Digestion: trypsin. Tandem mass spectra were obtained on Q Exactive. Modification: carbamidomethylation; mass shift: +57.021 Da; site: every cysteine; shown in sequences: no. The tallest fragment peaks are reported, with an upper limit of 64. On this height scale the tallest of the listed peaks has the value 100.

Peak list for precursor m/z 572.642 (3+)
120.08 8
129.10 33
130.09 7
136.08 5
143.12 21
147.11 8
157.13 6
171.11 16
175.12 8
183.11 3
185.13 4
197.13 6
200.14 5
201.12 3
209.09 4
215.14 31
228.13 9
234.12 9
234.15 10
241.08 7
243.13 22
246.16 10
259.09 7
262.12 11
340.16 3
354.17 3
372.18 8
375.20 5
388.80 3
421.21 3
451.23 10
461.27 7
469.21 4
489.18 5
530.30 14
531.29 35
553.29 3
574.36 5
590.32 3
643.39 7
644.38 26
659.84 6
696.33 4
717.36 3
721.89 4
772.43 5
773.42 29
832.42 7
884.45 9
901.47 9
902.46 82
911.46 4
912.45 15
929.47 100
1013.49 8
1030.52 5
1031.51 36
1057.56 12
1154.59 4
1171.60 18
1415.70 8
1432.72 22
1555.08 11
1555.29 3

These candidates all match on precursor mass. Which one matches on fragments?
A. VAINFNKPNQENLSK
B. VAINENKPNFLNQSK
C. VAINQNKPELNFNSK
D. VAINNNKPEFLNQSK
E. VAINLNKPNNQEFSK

VAINFNKPNQENLSK, candidate A. The b and y ions that match come to 11 for A, 6 for B, 6 for C, 6 for D and 6 for E.

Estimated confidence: confident
Marked peaks: y8 = 929.47 | y1-H2O = 129.10 | y12 = 1432.72 | a2 = 143.12 | y10 = 1171.60 | b2 = 171.11 | y8-NH3 = 912.45 | y9 = 1057.56 | y2 = 234.15 | y12-NH3 = 1415.70 | y1 = 147.11 | F immonium = 120.08 | y7 = 832.42 | y4 = 461.27 | y1-NH3 = 130.09 | y11 2+ = 659.84 | int(INF) = 375.20 | int(PNQENL) = 696.33 | y10-NH3 = 1154.59 | y8-H2O = 911.46 | int(PNQE) = 469.21 | int(PNQ) = 340.16 | y5 = 590.32